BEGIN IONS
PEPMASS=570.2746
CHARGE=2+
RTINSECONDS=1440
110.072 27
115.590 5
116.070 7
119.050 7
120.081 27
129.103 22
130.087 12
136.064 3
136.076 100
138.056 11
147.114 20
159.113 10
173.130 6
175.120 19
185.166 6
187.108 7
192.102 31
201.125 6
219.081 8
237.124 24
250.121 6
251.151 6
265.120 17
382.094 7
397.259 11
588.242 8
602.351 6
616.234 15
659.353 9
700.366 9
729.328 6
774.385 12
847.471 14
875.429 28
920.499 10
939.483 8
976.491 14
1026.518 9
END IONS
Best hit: YTTDFDHIK (prob. 99%)
Theoretical neutral mass: 1138.5295 Da
Precursor mass error: +4.5 ppm
Share of listed intensity explained: 57%
Cleavages seen: 5 of 8
Protein match: Glutathione S-transferase omega-like 2 (ECM4, P36156)
Location: 335-343
Organism: Saccharomyces cerevisiae
Neutral mass: 1138.535 Da
Order taken from the database: Y1-T2, F5-D6, H7-I8
Assignments: [(147.114, "y1"), (397.259, "y3"), (659.353, "y5"), (774.385, "y6"), (875.429, "y7"), (265.120, "b2"), (129.103, "y1-H2O"), (130.087, "y1-NH3"), (237.124, "a2"), (251.151, "int HI"), (110.072, "immonium H"), (120.081, "immonium F"), (136.076, "immonium Y")]

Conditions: The sample was obtained from Saccharomyces cerevisiae. Sample conditions: material: mitochondria; genotype: wild type; method: Orbitrap Exploris 480, DDA positive mode. Protein cleavage by trypsin. Tandem mass spectra were obtained by HCD.